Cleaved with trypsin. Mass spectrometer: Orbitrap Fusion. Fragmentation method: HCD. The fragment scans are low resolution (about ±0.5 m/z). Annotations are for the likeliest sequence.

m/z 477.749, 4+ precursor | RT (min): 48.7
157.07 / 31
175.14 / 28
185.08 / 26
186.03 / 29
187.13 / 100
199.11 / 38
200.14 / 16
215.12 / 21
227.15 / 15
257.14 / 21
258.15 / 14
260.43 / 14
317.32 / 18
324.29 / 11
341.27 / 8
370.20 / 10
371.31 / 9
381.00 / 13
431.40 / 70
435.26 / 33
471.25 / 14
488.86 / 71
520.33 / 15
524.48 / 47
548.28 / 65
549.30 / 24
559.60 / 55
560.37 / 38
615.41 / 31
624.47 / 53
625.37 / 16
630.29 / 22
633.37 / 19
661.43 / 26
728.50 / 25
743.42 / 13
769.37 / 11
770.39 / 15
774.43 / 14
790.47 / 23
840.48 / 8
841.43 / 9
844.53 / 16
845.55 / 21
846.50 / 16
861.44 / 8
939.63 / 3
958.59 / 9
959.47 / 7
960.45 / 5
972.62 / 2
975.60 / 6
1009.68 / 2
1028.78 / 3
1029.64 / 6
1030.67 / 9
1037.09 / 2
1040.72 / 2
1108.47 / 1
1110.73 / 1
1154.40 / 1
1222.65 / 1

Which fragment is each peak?
- y1 +R, 175.14
- y5²⁺, 324.29
- y6²⁺ +I, 381.00
- y8²⁺ +DT, 488.86
- y10²⁺ +AA, 559.60
- y11²⁺ +E, 624.47
- b3 +YRD, 435.26
- b4 +L, 548.28
- b5 +I, 661.43
- b6 +E, 790.47
- y1-H2O, 157.07
- y5-NH3, 630.29
- y6-NH3, 743.42
- y11-H2O²⁺, 615.41
- y13-H2O²⁺, 728.50
- a4, 520.33
- a5, 633.37
- b7²⁺ or y7²⁺, 431.40
- y9²⁺ or b9²⁺, 524.48
- y7-NH3 or b7-NH3, 844.53
- y7 or b7, 861.44
- b4+i, 549.30

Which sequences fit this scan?
#1 YRDLIEAADTIGQMRR: 99%